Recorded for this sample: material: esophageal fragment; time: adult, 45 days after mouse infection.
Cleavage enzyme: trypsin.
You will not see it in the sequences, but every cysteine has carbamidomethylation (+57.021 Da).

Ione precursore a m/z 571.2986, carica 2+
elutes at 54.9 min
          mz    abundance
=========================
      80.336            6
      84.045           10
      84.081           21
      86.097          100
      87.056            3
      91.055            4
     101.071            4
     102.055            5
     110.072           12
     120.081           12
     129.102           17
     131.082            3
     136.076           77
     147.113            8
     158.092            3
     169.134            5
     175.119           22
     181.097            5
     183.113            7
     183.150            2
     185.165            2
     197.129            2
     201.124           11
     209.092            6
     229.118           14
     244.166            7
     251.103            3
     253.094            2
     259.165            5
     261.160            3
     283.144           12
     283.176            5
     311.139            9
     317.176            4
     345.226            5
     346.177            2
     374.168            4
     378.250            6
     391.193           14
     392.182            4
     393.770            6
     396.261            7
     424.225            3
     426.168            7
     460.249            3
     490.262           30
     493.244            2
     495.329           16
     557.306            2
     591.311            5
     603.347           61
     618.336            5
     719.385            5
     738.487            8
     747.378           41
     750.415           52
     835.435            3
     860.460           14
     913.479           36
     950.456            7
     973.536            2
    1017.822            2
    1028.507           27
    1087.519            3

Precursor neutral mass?
Subtract 1.00728 from the m/z and multiply the result by 2: 1140.583 Da.

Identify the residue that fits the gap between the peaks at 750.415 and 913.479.
That is a gap of 163.064, so it matches tyrosine (Y) (residue mass 163.063).

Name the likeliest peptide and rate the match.
LDYFLVSER (confident)

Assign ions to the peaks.
86.097: Imm-L/I
136.076: Imm-Y
603.347: y5+
750.415: y6+
913.479: y7+
490.262: y4+
1028.507: y8+
175.119: y1+
391.193: y3+
229.118: b2+
283.144: int YF-CO
120.081: Imm-F
201.124: a2+
84.045: Imm-E-H2O
311.139: int YF
426.168: int DYF
102.055: Imm-E
374.168: b3-H2O+
392.182: b3+
158.092: y1-NH3+
424.225: int YFL
261.160: int FL

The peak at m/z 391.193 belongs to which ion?
m/z 391.193 is identified as y3+, representing the last 3 residues (SER), charge 1+.

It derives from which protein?
DNA repair nuclease/redox regulator APEX1 (A0A3Q0KFT6), residues 278 to 286.

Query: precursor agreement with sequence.
The theoretical value, m/z 571.2980, yields a relative error of +1.0 ppm.